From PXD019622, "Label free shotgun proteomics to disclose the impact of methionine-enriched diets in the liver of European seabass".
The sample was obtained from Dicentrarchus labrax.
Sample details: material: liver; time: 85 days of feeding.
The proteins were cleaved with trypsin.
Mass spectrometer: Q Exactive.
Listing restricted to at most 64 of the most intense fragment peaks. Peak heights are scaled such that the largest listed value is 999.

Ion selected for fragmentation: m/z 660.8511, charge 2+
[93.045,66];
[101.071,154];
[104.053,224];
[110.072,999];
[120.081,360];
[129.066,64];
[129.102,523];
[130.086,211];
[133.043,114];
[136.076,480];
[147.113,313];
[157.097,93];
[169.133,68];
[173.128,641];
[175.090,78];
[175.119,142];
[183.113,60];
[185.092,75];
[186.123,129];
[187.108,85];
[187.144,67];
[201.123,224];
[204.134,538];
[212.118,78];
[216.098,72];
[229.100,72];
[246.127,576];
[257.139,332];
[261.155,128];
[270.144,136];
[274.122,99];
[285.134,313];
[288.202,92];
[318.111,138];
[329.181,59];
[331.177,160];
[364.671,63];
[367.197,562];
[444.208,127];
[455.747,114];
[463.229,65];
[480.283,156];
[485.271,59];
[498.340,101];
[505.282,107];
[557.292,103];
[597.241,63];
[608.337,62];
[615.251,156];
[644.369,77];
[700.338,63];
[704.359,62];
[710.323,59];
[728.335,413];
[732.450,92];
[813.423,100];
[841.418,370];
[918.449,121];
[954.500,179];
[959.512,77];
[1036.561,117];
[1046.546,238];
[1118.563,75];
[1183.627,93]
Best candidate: HFDSQLLIYGK - secure, 99%
Mods: none
Formula: C62H93N15O17
Precursor mass error: +0.2 ppm
Cleavages seen: 8 of 10
Species: Dicentrarchus labrax
Measured neutral mass: 1319.688 Da
Ion assignments: imm. H = 110.072 | y3 = 367.197 | y2 = 204.134 | y1-H2O = 129.102 | imm. Y = 136.076 | b6 = 728.335 | b7 = 841.418 | imm. F = 120.081 | a2 = 257.139 | b2 = 285.134 | y1 = 147.113 | y1-NH3 = 130.086 | b8 = 954.500 | b5 = 615.251 | y4 = 480.283 | imm. Q = 101.071 | y2-H2O = 186.123 | int. DSQL = 444.208 | y9 = 1036.561 | a7 = 813.423 | y10 = 1183.627 | y2-NH3 = 187.108 | int. SQ = 216.098 | b6^2 = 364.671 | a6 = 700.338 | b5-H2O = 597.241 | b6-H2O = 710.323 | int. SQL = 329.181